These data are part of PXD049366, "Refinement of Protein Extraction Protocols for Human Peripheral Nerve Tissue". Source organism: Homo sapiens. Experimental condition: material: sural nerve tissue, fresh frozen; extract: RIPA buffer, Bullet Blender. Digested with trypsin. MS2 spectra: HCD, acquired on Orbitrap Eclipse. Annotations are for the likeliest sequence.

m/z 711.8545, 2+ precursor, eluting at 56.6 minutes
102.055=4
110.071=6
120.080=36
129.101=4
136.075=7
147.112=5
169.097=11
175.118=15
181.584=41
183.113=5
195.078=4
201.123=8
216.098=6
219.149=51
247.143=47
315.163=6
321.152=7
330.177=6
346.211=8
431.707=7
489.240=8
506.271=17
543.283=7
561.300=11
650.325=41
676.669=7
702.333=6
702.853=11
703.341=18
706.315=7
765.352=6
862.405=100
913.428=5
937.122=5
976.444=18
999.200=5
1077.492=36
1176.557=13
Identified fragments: 175.118 = y1 +R, 506.271 = y4 +PAY, 650.325 = y6 +GS, 765.352 = y7 +D, 862.405 = y8 +P, 431.707 = y8²⁺, 976.444 = y9 +N, 1077.492 = y10 +T, 1176.557 = y11 +V, 247.143 = b2 +VF, 346.211 = b3 +V, 561.300 = b5 +TN, 321.152 = y2-NH3, 489.240 = y4-NH3, 219.149 = a2, 702.853 = parent-H2O²⁺, 703.341 = parent-NH3²⁺, 169.097 = int(PA), 183.113 = int(VT-H2O), 201.123 = int(VT), 216.098 = int(TN), 315.163 = int(VTN), 120.080 = imm(F), 136.075 = imm(Y)
Rank 1: VFVTNPDGSPAYR (prob. 99%)
Modified residues: none | Chemical formula: C64H95N17O20 | Calculated mass: 1421.6939 Da | Explained intensity: 81% | Cleavages seen: 8 of 12 | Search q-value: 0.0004 | Protein: Complement C3 (C3, P01024) | Organism: Homo sapiens